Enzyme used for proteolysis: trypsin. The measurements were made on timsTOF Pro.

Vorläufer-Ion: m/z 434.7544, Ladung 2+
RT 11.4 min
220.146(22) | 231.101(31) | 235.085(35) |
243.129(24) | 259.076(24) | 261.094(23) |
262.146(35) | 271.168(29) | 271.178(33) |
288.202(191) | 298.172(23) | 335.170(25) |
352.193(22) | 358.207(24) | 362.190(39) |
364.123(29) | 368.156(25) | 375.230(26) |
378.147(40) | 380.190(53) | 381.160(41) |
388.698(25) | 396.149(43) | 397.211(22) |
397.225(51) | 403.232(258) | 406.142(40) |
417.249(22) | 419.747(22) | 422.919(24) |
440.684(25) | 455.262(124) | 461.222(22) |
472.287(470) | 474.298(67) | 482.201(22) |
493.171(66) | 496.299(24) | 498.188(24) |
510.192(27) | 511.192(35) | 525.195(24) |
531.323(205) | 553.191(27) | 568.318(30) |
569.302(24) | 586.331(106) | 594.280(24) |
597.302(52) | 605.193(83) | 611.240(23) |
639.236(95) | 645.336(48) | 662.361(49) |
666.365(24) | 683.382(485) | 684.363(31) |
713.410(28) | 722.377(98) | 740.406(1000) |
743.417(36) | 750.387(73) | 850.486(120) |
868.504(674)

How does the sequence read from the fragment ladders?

The 2+ precursor ion, m/z 434.7544, has neutral mass 867.494 Da.

y-ion series, C-terminus onward, starting at 19.018 (water plus a proton):
y2 262.146: +243.128 = possibly D + K, or R + S
y3 375.230: +113.084 = L/I
y4 472.287: +97.057 = P
y5 586.331: +114.044 = N
y6 683.382: +97.051 = P
y7 740.406: +57.024 = G
The gap from the last y ion to the whole peptide (MH+) is 128.10, which corresponds to K

What the steps support is KGPNPL(243.128 Da); they leave the rest open. I and L are not distinguished.

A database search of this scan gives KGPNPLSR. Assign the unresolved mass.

243.128: SR, 243.133 by calculation
The whole peptide comes to 867.493 Da, against 867.494 measured.

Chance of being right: 99%
Assignments: 262.146 is y2 | 375.230 is y3 | 472.287 is y4 | 586.331 is y5 | 683.382 is y6 | 740.406 is y7 | 397.225 is b4 | 358.207 is y3-NH3 | 455.262 is y4-NH3 | 568.318 is y5-H2O | 569.302 is y5-NH3 | 666.365 is y6-NH3 | 362.190 is y7-NH3++ | 380.190 is b4-NH3 | 868.504 is precursor
Probably mixed in: NHEEEMKDLR, charge 3, m/z 434.20; its peaks: 288.202 is y2 | 403.232 is y3 | 510.192 is b4 | 531.323 is y4 | 639.236 is b5 | 662.361 is y5